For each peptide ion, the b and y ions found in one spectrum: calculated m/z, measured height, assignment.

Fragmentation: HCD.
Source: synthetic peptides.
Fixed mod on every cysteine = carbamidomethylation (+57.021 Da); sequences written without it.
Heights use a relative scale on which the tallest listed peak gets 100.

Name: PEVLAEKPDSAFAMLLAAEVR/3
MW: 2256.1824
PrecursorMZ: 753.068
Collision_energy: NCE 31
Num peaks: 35
175.119 17 y1
227.103 48 b2
274.187 13 y2
326.171 41 b3
403.230 9 y3
439.255 14 b4
474.267 38 y4
510.292 13 b5
545.304 87 y5
569.293 4 b11^2+
639.335 30 b6
642.827 11 b12^2+
658.388 100 y6
678.346 32 b13^2+
743.866 11 b14^2+
767.430 9 b7
771.472 48 y7
800.408 3 b15^2+
809.935 6 y15^2+
874.456 5 y16^2+
902.513 42 y8
909.975 6 y17^2+
966.517 15 y18^2+
973.550 32 y9
979.509 2 b9
1016.051 5 y19^2+
1080.572 3 y20^2+
1120.618 11 y10
1137.579 10 b11
1191.655 5 y11
1278.688 4 y12
1284.647 4 b12
1355.684 9 b13
1486.725 3 b14
1490.767 13 y14

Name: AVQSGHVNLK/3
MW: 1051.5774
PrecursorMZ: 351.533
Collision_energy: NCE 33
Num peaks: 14
147.113 100 y1
171.113 36 b2
260.197 48 y2
299.171 1 b3
305.687 45 y5^2+
334.198 23 y6^2+
374.240 70 y3
377.714 26 y7^2+
441.743 2 y8^2+
473.308 63 y4
610.367 15 y5
667.389 22 y6
754.421 28 y7
882.479 1 y8

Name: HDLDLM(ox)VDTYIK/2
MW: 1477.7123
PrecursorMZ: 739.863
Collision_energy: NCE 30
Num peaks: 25
147.113 32 y1
253.093 100 b2
260.197 29 y2
366.177 16 b3
371.165 7 b6^2+
420.700 4 b7^2+
423.260 10 y3
478.213 3 b8^2+
481.204 33 b4
524.308 35 y4
528.737 23 b9^2+
594.288 20 b5
639.335 13 y5
738.403 10 y6
741.324 23 b6
840.392 10 b7
885.439 10 y7
955.419 22 b8
998.523 14 y8
1056.467 17 b9
1113.550 18 y9
1219.530 23 b10
1226.634 32 y10
1332.614 8 b11
1341.661 27 y11

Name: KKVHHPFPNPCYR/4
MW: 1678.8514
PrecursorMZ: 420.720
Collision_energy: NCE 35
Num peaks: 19
129.102 60 b2^2+
175.119 46 y1
257.197 5 b2
298.136 100 y4^2+
315.695 10 b5^2+
338.182 56 y2
356.266 1 b3
364.222 8 b6^2+
437.756 67 b7^2+
486.282 11 b8^2+
493.325 6 b4
498.213 98 y3
543.304 18 b9^2+
595.266 92 y4
630.383 20 b5
709.309 2 y5
727.436 3 b6
806.361 3 y6
874.505 9 b7

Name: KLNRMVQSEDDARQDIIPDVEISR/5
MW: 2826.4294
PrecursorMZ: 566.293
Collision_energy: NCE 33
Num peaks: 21
175.119 21 y1
242.186 2 b2
262.151 14 y2
371.723 3 b6^2+
375.235 36 y3
408.217 33 y7^2+
435.753 5 b7^2+
504.278 40 y4
543.790 4 b9^2+
596.288 100 b15^3+
601.303 3 b10^2+
603.346 29 y5
633.983 19 b16^3+
658.817 7 b11^2+
718.373 23 y6
772.386 3 b13^2+
815.426 40 y7
893.929 52 b15^2+
950.471 28 b16^2+
1007.013 8 b17^2+
1113.053 4 b19^2+